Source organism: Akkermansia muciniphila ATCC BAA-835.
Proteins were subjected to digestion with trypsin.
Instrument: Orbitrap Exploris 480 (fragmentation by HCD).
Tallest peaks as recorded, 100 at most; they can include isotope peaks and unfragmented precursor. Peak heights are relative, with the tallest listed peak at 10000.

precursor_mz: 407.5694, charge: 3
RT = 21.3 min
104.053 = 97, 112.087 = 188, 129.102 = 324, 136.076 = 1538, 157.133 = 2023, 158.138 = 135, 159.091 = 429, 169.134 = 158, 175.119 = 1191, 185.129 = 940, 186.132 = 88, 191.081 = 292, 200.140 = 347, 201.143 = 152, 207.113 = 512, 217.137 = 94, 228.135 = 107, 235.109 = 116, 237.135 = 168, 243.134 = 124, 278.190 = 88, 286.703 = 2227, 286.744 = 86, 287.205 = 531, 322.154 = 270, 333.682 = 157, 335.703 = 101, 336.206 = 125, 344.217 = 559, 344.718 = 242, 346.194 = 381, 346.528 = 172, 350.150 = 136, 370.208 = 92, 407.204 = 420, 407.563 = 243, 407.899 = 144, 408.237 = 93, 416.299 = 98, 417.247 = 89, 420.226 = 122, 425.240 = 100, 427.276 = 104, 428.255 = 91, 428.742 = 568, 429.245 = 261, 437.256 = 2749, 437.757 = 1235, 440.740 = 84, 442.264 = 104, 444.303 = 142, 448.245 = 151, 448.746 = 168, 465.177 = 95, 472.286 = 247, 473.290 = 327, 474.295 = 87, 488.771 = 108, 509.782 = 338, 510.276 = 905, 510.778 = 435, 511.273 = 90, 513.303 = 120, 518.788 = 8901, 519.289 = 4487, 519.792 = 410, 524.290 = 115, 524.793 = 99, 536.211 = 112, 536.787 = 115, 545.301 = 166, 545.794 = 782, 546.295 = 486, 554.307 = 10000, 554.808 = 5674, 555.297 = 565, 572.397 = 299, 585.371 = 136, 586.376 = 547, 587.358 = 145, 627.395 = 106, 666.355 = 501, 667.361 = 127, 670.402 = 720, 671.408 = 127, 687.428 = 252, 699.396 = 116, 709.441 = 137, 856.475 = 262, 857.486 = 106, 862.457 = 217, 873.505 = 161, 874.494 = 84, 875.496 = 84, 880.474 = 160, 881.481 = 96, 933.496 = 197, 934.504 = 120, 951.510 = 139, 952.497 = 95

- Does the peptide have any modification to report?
  No.

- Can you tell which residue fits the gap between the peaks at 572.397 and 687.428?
  gap=115.031; residue=aspartate (D); residue mass=115.027

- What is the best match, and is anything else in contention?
  * LAYWDKLRR (prob. 0.99)

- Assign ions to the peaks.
  * 554.31 = y8++
* 518.79 = y7++
* 554.81 = y8++ M+1
* 519.29 = y7++ M+1
* 437.26 = y6++
* 286.70 = y4++
* 157.13 = a2+
* 136.08 = imm. Y
* 437.76 = y6++ M+1
* 175.12 = y1+
* 185.13 = b2+
* 510.28 = y7-NH3++
* 545.79 = y8-NH3++
* 670.40 = y5-NH3+
* 428.74 = y6-NH3++
* 344.22 = y5++
* 287.21 = y4++ M+1
* 207.11 = internal AY-CO
* 546.30 = y8-NH3++ M+1
* 510.78 = y7-NH3++ M+1
* 159.09 = imm. W
* 519.79 = y7++ M+2
* 346.19 = y7+++
* 509.78 = y7-H2O++
* 572.40 = y4+
* 322.15 = internal YW-CO
* 856.48 = y6-NH3+
* 429.25 = y6-NH3++ M+1
* 687.43 = y5+
* 344.72 = y5++ M+1
* 112.09 = imm. R-NH3
* 346.53 = y7+++ M+1
* 545.30 = y8-H2O++
* 873.51 = y6+
* 444.30 = y3+
* 350.15 = internal YW
* 158.14 = a2+ M+1
* 671.41 = y5-NH3+ M+1
* 235.11 = internal AY
* 536.21 = internal AYWD
* 427.28 = y3-NH3+
* 335.70 = y5-NH3++
* 465.18 = internal YWD
* 428.26 = y6-H2O++
* 186.13 = b2+ M+1
* 278.19 = y4-NH3++